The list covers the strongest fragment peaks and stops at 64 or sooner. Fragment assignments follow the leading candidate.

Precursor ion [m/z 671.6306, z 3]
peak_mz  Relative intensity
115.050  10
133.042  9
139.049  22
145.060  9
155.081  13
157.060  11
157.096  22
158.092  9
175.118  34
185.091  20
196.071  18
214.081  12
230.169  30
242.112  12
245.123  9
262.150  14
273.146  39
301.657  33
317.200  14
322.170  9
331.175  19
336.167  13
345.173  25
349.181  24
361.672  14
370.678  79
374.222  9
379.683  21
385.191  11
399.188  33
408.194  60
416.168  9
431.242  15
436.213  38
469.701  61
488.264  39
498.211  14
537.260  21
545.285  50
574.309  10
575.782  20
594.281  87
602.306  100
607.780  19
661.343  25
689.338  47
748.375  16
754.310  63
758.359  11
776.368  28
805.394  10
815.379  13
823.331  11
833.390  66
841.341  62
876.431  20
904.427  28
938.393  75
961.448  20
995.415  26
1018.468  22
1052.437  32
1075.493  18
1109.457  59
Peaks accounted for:
internal-GG 115.050
imm. C(cam) 133.042
internal-GS 145.060
internal-GP 155.081
internal-PS-CO 157.096
y1-NH3 158.092
y1 175.118
internal-PS 185.091
cleaved tag 230.169
internal-GPS 242.112
y2-NH3 245.123
y2 262.150
b1 317.200
y3 349.181
b2 374.222
b3 431.242
y4 436.213
y9^2+ 469.701
b4 488.264
y10^2+ 498.211
y5 537.260
b5 545.285
a6 574.309
y6 594.281
b6 602.306
a7 661.343
b7 689.338
a8 748.375
y7 754.310
b8-H2O 758.359
b8 776.368
a9 805.394
b9-H2O 815.379
y8-H2O 823.331
b9 833.390
y8 841.341
a10 876.431
b10 904.427
y9 938.393
b11 961.448
y10 995.415
b12 1018.468
y11 1052.437
b13 1075.493
y12 1109.457
Best candidate: [TMT6plex]-SGGGGGSSGAGGGPSC[Carbamidomethyl]GTSSSR
Certainty: confident
Other possibilities: n/a
Modified residues: a TMT 6/10/11-plex tag on the N-terminus and carbamidomethylation on C16 | Error: -5.8 ppm | Protein: Signal peptidase complex subunit 2 (Spcs2, Q9CYN2) | Taxon: Mus musculus | Precursor neutral mass: 2011.870 Da | Stretches of unproven order: none

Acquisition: Taxon: Mus musculus. Experimental condition: material: CD4+ T cell blasts; extract: streptavidin affinity purification; mixed: p110δ-AviTag vs control pull-down, unstimulated vs TCR-stimulated. The protease used was trypsin. Recorded with HCD fragmentation (instrument: Q Exactive Plus).